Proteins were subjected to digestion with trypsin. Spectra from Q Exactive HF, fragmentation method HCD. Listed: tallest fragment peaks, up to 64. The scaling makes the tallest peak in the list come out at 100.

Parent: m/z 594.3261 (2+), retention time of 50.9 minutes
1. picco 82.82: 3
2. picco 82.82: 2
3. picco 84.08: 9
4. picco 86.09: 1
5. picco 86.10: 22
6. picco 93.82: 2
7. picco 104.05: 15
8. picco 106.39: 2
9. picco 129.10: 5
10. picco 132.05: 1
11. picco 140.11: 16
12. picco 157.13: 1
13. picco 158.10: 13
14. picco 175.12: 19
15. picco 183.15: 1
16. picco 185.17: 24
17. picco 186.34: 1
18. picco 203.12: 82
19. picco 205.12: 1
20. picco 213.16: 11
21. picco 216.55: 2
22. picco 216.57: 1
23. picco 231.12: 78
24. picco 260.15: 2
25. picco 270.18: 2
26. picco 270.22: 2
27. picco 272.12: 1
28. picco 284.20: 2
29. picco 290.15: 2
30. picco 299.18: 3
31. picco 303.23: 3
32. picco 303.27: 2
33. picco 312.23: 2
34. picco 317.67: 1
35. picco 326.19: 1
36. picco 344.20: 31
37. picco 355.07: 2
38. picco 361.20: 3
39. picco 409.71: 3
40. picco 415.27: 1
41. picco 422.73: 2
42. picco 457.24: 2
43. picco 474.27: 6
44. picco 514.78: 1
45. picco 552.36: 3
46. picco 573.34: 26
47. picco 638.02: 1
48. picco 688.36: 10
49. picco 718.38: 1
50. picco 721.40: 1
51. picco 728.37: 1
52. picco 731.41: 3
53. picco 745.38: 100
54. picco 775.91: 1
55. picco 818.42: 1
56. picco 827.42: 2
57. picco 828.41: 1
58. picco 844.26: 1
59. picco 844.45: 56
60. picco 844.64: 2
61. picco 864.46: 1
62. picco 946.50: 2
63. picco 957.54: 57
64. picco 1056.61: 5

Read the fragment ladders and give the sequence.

Taking the precursor at m/z 594.3261 with its charge of 2+, we get a neutral mass of 1186.638 Da.

Beginning at water plus a proton (19.018), read the y ions from the C-terminus:
y1 175.12: +156.10 = R
y2 290.15: +115.03 = D
y(n) 474.27: +184.12 = a gap consistent with A + L/I
y(n) 573.34: +99.07 = V
y(n) 688.36: +115.02 = D
y(n) 745.38: +57.02 = G
y(n) 844.45: +99.07 = V
y(n) 957.54: +113.09 = L/I
y(n) 1056.61: +99.07 = V
From the final y ion to the whole peptide (MH+): 131.03 = M

The b series is read from the N-terminus and starts from a proton (1.007):
b2 231.12: +230.11 = a gap consistent with M + V
b3 344.20: +113.08 = L/I

Result: MVLVGDV<184.12>DR, incomplete where a mass is shown. Mass does not tell L from I, so L stands for either.

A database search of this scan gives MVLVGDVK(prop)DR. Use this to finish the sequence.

184.12: K(prop), 184.121 by calculation
Its calculated mass is 1186.638 Da, and the precursor gives 1186.638.

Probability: 0.90
Fragment ions:
86.10: Imm-L/I
104.05: Imm-M
175.12: y1
185.17: internal VL-CO
203.12: a2
213.16: internal VL
231.12: b2
270.18: internal LVG
272.12: internal VGD
284.20: internal VK(prop)
290.15: y2
312.23: internal VLV
326.19: b3-H2O
344.20: b3
422.73: y7++
457.24: y3-NH3
474.27: y3
573.34: y4
688.36: y5
745.38: y6
827.42: y7-NH3
844.45: y7
957.54: y8
1056.61: y9